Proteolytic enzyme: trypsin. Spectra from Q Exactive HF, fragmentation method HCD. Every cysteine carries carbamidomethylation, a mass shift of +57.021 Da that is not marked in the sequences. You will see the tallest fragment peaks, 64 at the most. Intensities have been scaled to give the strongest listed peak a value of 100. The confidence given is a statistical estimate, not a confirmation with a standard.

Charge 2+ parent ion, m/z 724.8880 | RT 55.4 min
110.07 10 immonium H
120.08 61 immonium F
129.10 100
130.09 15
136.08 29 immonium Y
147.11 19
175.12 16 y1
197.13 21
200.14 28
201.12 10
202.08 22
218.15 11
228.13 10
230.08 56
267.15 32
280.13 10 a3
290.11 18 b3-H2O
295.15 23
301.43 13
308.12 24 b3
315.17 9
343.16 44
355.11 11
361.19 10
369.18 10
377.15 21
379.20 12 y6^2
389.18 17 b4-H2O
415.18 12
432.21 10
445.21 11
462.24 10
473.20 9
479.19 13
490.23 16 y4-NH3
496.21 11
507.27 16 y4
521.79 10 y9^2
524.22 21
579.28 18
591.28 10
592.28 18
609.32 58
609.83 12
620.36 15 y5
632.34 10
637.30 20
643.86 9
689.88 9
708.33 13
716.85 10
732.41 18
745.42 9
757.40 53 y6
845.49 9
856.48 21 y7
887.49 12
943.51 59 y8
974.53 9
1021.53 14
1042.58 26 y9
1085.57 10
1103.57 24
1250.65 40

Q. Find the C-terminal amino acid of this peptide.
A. Arginine, i.e. R.

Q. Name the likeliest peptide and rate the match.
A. YGSVVSVHLFGQR
Conf.: high, 99%
Lower-ranked matches: none

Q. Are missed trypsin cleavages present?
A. No, none.